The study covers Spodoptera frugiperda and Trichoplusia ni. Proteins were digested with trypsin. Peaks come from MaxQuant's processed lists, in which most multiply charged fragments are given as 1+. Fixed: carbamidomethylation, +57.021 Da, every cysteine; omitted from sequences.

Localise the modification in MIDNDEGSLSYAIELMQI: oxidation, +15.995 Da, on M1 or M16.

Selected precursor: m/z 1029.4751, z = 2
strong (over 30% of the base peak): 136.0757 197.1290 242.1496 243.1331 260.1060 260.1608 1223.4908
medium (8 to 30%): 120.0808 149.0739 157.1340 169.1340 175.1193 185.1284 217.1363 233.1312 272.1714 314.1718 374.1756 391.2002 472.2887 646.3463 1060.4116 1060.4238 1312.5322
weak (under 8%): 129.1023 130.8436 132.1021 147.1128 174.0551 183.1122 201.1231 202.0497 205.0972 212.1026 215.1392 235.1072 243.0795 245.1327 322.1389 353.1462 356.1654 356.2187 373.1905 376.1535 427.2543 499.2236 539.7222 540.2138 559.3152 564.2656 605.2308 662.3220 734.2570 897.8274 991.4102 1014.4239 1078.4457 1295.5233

The location is M1: M[Oxidation]IDNDEGSLSYAIELMQI. The ions y3+ at 391.2002, b5+ at 605.2308 and b12+ at 1312.5322 fit M1 and not M16.

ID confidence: 0.99
Explained peaks:
132.1021 → y1+
260.1608 → y2+
391.2002 → y3+
376.1535 → b3+
605.2308 → b5+
734.2570 → b6+
991.4102 → b9+
1078.4457 → b10+
1312.5322 → b12+
242.1496 → y2-H2O+
243.1331 → y2-NH3+
373.1905 → y3-H2O+
374.1756 → y3-NH3+
197.1290 → b2-CH4SO+
1060.4238 → b10-H2O+
1223.4908 → b11-H2O+
1295.5233 → b12-NH3+
233.1312 → a2+
157.1340 → AI-CO internal
183.1122 → SL-H2O internal
185.1284 → AI internal
201.1231 → SL internal
217.1363 → LM-CO internal
235.1072 → YA internal
245.1327 → LM internal
260.1060 → MQ internal
314.1718 → AIE internal
322.1389 → SYA internal
356.2187 → IEL internal
427.2543 → AIEL internal
136.0757 → imm. Y